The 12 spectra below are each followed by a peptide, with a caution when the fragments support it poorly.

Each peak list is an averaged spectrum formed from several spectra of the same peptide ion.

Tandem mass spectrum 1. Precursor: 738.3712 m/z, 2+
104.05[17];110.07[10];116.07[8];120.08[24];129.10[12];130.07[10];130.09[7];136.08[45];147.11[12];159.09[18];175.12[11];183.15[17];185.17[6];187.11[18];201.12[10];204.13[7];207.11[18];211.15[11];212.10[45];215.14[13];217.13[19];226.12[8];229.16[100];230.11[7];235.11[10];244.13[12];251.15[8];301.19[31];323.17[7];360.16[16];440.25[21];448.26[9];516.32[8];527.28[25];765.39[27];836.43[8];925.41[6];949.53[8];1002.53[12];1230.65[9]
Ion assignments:
ion	m/z
y1	175.12
b2	187.11
b3-18	226.12
b3	244.13
y4	516.32
Putative peptide: SVGTQVDDGTLEVR
Match probability: 0.75
Could also be: none

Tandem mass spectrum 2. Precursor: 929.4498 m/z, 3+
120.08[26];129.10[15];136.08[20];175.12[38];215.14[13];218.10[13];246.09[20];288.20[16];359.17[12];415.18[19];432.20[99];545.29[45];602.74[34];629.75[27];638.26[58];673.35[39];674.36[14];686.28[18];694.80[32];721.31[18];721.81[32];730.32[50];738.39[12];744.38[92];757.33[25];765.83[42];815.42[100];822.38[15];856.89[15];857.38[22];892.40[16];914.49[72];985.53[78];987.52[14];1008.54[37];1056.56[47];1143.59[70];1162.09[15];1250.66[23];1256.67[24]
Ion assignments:
ion	m/z
immonium Y	136.08
y1	175.12
internal NM-28	218.10
internal NM	246.09
y3-17	415.18
y3	432.20
y4	545.29
b10^2+	602.74
b11-17^2+	629.75
b11^2+	638.26
y5	673.35
y5 iso1	674.36
b12-17^2+	686.28
b12^2+	694.80
b13-18^2+	721.31
b13-17^2+	721.81
b13^2+	730.32
y6	744.38
b14-17^2+	757.33
b14^2+	765.83
y7	815.42
b15^2+	822.38
b16-18^2+	856.89
b16-18^2+ iso1	857.38
b17-18^2+	892.40
y8	914.49
y9	985.53
y10	1056.56
y11	1143.59
y12	1256.67
Putative peptide: QYHEANNMTDALAALSAAVAAQLPC(cam)R
Match probability: 0.99
Could also be: none
Elemental formula: C117H188N36O39S2
Matched intensity: 87%

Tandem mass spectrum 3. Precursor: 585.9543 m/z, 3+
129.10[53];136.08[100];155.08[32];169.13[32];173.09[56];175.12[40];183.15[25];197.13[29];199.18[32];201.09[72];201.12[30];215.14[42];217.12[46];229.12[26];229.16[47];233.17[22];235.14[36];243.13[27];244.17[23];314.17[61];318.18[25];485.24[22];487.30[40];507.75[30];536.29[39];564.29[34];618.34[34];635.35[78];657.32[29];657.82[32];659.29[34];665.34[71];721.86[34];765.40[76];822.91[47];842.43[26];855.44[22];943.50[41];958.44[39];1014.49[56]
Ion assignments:
ion	m/z
immonium Y	136.08
y1	175.12
y5^2+	318.18
y5	635.35
b6	659.29
y7	855.44
b9	958.44
Putative peptide: RAQMDGLEGYPVYTR
Match probability: 0.90
Could also be: none
Elemental formula: C76H118N22O24S
Matched intensity: 21%
Source protein: Bifunctional protein PutA (putA, P09546)
Likely also present: AEIEGEIGDSHMGLAAR (3+), giving b2 201.09, b3 314.17, y5 487.30, y6 618.34, y8 842.43, y10 1014.49

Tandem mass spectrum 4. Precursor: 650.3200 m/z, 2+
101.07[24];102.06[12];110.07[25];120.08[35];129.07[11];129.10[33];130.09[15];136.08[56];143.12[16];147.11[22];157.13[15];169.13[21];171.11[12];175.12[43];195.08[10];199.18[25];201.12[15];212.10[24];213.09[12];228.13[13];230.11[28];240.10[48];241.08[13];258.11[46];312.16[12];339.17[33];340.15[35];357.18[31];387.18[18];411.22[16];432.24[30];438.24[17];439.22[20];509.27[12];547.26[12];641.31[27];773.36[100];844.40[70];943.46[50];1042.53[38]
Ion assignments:
ion	m/z
a1	101.07
immonium E	102.06
internal VA-28	143.12
internal VA	171.11
y1	175.12
a2	230.11
b2-18	240.10
b2-17	241.08
b2	258.11
b3-18	339.17
b3-17	340.15
b3	357.18
y6^2+	387.18
y3	432.24
b4-18	438.24
b4-17	439.22
b5-18	509.27
y4	547.26
prec-18^2+	641.31
y6	773.36
y7	844.40
y8	943.46
y9	1042.53
Putative peptide: QEVVAPEDAWR
Match probability: 0.99
Could also be: none
Elemental formula: C57H86N16O19
Matched intensity: 67%
Source protein: Ribonuclease D (rnd, P09155)

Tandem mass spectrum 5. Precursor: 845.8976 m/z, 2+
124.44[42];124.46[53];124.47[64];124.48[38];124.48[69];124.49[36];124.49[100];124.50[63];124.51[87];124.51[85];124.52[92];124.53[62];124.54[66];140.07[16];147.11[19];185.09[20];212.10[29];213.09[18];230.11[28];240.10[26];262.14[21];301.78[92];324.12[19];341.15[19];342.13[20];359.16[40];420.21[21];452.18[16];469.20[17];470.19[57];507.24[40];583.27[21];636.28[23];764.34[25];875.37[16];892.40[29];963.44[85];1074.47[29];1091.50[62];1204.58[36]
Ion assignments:
ion	m/z
y1	147.11
b2-18	212.10
b2-17	213.09
b2	230.11
y2	262.14
b3-18	341.15
b3-17	342.13
b3	359.16
y4	420.21
b4-18	469.20
b4-17	470.19
y5	507.24
b5-17	583.27
y6	636.28
y7	764.34
y8-17	875.37
y8	892.40
y9	963.44
y10-17	1074.47
y10	1091.50
y11	1204.58
Putative peptide: QTEQLQAQQESSADK
Match probability: 0.99
Could also be: none
Elemental formula: C67H111N21O30
Matched intensity: 38%
Source protein: Putative symporter YfeH (yfeH, P39836)

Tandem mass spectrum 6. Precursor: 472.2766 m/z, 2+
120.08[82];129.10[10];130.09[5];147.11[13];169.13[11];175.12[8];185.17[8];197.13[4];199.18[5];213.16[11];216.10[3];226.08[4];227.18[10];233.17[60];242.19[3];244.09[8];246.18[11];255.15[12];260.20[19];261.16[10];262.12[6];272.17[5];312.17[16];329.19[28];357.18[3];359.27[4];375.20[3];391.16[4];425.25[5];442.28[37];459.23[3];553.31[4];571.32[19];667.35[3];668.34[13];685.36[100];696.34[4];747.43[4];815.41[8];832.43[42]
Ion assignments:
ion	m/z
y1-18	129.10
y1-17	130.09
y1	147.11
a2	169.13
b2	197.13
y2	246.18
y7	747.43
Putative peptide: PVVDSISVK
Match probability: 0.90
Could also be: none
Elemental formula: C42H74N10O14
Matched intensity: 10%
Source protein: Large ribosomal subunit protein bL19 (rplS, P0A7K6)

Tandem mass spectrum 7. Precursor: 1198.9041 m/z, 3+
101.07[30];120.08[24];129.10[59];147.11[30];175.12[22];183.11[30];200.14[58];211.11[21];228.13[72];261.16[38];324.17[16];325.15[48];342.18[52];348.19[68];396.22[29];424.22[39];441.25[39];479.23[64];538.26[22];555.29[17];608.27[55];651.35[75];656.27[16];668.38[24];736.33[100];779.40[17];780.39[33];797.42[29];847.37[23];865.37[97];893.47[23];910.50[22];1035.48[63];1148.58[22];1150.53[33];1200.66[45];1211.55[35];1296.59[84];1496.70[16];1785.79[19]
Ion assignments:
ion	m/z
a1	101.07
immonium F	120.08
y1-18	129.10
y1	147.11
a2	200.14
b2-17	211.11
b2	228.13
y2	261.16
b3-18	324.17
b3-17	325.15
b3	342.18
y3	348.19
b4-17	424.22
b4	441.25
y4	479.23
b5-17	538.26
b5	555.29
y5	608.27
b6-17	651.35
b6	668.38
y7	736.33
b7-18	779.40
b7-17	780.39
b7	797.42
y8-18	847.37
y8	865.37
b8-17	893.47
b8	910.50
y10	1035.48
y12	1296.59
y14	1496.70
y17	1785.79
Putative peptide: QVNVNLELQQSSQNQVDSSSIFNGIEGAEMSNK
Match probability: 0.99
Could also be: none
Elemental formula: C148H240N44O58S
Matched intensity: 86%
Source protein: Periplasmic serine endoprotease DegP (degP, P0C0V0)

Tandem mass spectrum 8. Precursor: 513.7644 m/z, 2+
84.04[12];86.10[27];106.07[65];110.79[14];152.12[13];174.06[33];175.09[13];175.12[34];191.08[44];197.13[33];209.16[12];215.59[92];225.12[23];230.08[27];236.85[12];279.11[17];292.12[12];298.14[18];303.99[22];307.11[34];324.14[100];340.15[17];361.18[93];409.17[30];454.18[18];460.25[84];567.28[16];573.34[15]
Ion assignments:
ion	m/z
a1	84.04
immonium L/I	86.10
y1	175.12
a2	197.13
b2	225.12
internal DN	230.08
b3	340.15
y3	361.18
y4	460.25
b5	567.28
y5	573.34
Putative peptide: Q(pyro)LDNIVGER
Match probability: 0.99
Could also be: none
Elemental formula: C43H71N13O16
Matched intensity: 41%

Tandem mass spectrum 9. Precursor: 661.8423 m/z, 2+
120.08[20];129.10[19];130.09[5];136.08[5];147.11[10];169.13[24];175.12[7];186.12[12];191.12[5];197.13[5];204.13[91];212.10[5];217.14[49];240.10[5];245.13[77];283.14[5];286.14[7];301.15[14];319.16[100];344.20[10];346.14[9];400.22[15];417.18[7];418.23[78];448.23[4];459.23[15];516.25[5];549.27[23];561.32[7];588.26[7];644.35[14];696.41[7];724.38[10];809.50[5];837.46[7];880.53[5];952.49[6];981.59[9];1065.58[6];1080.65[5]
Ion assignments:
ion	m/z
immonium Y	136.08
y1	175.12
b2-18	240.10
y3	448.23
y4	561.32
y5	724.38
y6	837.46
y7	952.49
y8	1065.58
Putative peptide: QELDLYIC(cam)LR
Match probability: 0.90
Could also be: none
Elemental formula: C58H95N15O18S
Matched intensity: 8%
Source protein: Isocitrate dehydrogenase [NADP] (icd, P08200)

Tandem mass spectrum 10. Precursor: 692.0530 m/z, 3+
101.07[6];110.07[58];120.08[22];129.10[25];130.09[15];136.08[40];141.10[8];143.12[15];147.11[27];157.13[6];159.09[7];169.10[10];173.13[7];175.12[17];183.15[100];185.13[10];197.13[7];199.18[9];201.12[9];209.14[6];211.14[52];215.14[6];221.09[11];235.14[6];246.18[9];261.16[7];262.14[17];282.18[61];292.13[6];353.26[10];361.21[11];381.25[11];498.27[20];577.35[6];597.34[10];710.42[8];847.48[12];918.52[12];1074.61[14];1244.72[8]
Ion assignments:
ion	m/z
immonium H	110.07
y1-18	129.10
y1-17	130.09
immonium Y	136.08
y1	147.11
internal IA-28	157.13
a2	183.15
internal IA	185.13
b2	211.14
internal YG	221.09
y2	262.14
b3	282.18
internal YGA	292.13
a4	353.26
y3	361.21
b4	381.25
y4	498.27
y5	597.34
y6	710.42
y7	847.48
y8	918.52
y10	1074.61
y12	1244.72
Putative peptide: PIAVYGAGTGLGVAHLVHVDK
Match probability: 0.99
Could also be: none
Elemental formula: C95H152N26O26
Matched intensity: 77%
Source protein: Glucokinase (glk, P0A6V8)

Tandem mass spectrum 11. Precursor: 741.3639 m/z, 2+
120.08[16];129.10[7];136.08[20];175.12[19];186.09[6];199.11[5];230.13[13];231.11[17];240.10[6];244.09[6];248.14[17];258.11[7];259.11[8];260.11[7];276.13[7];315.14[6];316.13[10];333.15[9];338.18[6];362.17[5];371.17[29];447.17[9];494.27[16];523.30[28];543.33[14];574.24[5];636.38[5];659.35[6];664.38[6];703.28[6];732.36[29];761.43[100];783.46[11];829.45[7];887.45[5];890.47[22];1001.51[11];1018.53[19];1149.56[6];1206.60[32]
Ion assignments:
ion	m/z
immonium F	120.08
immonium Y	136.08
y1	175.12
internal QE-18	240.10
a2	248.14
internal QE	258.11
b2-17	259.11
internal MQ	260.11
b2	276.13
b3-18	315.14
b3-17	316.13
y2	338.18
b4-17	447.17
y4	494.27
b5-18	574.24
y6	664.38
b6-18	703.28
prec-18^2+	732.36
y7	761.43
y8	890.47
y9-17	1001.51
y9	1018.53
y11	1206.60
Putative peptide: QFGMQEPGIGVYR
Match probability: 0.99
Could also be: none
Elemental formula: C66H100N18O19S
Matched intensity: 68%
Source protein: Lipid A biosynthesis lauroyltransferase (lpxL, P0ACV0)

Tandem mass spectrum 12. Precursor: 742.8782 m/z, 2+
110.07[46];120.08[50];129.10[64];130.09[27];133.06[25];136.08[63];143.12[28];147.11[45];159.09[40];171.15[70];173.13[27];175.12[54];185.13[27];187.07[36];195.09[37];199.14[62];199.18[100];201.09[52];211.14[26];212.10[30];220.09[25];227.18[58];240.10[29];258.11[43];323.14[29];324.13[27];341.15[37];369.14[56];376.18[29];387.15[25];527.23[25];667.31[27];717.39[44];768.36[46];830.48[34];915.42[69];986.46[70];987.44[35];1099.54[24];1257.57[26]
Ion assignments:
ion	m/z
immonium W	159.09
y1	175.12
b3-18	323.14
b3	341.15
b4	527.23
y6	717.39
y7	830.48
Putative peptide: Q(pyro)TQWQLAQTEIR
Match probability: 0.90
Could also be: none
Elemental formula: C65H101N19O21
Matched intensity: 16%

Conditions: The sample under study is from Escherichia coli. MS2 fragmentation method: HCD.